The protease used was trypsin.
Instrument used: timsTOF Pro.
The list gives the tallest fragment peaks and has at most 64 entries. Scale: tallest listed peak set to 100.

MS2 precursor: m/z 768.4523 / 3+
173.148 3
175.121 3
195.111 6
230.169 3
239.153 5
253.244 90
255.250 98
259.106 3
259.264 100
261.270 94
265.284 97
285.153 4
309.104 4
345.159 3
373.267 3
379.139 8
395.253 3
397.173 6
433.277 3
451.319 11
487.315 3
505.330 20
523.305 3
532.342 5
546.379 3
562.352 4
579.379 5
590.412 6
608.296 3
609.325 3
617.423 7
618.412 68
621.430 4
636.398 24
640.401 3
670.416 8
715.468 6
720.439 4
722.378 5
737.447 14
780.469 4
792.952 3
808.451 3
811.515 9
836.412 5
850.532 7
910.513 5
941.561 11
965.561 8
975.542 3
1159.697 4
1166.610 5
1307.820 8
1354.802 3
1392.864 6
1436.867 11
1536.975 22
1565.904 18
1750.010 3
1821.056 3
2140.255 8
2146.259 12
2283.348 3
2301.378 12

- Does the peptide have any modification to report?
  Yes, list a TMTpro tag on the N-terminus and a TMTpro tag on K16.

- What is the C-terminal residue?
  K, that is, lysine.

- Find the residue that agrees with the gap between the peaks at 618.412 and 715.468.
  For a gap of 97.056, the match is proline (P), with residue mass 97.053.

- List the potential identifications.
  1. (tmtpro)-TVLPPELGNLDLTGQK(tmtpro): 99%

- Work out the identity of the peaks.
  m/z 285.15: internal-LGN
m/z 451.32: y1
m/z 487.32: b2-H2O
m/z 505.33: b2
m/z 562.35: y2-NH3
m/z 579.38: y2
m/z 618.41: b3
m/z 636.40: y3
m/z 715.47: b4
m/z 737.45: y4
m/z 850.53: y5
m/z 941.56: b6
m/z 965.56: y6

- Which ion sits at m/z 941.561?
  m/z 941.561 corresponds to b6, i.e. the first 6 residues (TVLPPE), charge 1+.